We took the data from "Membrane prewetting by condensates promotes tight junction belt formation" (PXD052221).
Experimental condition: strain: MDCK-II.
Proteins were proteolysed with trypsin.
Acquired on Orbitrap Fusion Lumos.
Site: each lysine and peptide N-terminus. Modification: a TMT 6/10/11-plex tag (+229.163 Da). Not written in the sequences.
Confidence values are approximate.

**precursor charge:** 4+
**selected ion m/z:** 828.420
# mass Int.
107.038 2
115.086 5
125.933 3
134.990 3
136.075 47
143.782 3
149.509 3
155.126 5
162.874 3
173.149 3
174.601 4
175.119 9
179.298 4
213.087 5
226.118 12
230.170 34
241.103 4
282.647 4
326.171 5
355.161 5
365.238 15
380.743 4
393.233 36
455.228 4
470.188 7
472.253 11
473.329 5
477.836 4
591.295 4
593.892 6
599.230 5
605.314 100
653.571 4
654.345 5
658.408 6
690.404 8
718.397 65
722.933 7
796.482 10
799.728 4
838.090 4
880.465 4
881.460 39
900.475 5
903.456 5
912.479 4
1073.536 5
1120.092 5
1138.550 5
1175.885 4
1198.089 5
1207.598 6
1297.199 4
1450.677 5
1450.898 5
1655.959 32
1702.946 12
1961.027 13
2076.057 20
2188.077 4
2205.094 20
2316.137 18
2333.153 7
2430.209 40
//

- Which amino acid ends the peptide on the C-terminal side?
  Arginine, written R.

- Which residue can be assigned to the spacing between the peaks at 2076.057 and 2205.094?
  The separation is 129.037, consistent with glutamate (E) at residue mass 129.043.

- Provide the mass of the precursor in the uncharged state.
  3309.651 Da, i.e. (m/z − 1.00728) × 4.

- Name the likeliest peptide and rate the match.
  YPDLYPQEDEEEEEEKKPAER (prob. 99%)

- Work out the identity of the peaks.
  immonium Y 136.075, y1 175.119, internal PD 213.087, internal PQ 226.118, cleaved tag 230.170, internal PDL 326.171, internal PQE 355.161, a1 365.238, b1 393.233, y4-NH3 455.228, internal PQED 470.188, y4 472.253, y6++ 593.892, internal PQEDE 599.230, b3 605.314, y12+++ 654.345, y7++ 658.408, a4 690.404, b4 718.397, y8++ 722.933, b5 881.460, y10 1702.946, y12 1961.027, y13 2076.057, y14-NH3 2188.077, y14 2205.094, y15-NH3 2316.137, y15 2333.153, y16 2430.209